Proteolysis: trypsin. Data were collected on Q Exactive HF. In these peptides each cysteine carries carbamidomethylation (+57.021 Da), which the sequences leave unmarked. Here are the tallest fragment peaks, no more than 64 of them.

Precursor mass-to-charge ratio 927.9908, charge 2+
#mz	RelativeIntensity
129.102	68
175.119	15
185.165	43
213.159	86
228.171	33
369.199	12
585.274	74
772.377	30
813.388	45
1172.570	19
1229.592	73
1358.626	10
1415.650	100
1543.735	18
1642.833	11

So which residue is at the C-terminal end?
R, arginine.

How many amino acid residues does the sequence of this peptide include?
It contains 17 residues.

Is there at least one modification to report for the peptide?
Negative.

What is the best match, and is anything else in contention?
VIVKGEGPYVIDSEGHR, probability 0.99

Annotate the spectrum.
y1 = 175.12; a2 = 185.17; b2 = 213.16; int. VK = 228.17; y3 = 369.20; y5 = 585.27; y14^2+ = 772.38; y7 = 813.39; y10 = 1172.57; y11 = 1229.59; y12 = 1358.63; y13 = 1415.65; y14 = 1543.74; y15 = 1642.83

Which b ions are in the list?
b2.

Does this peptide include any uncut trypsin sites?
The sequence shows 1: after K4.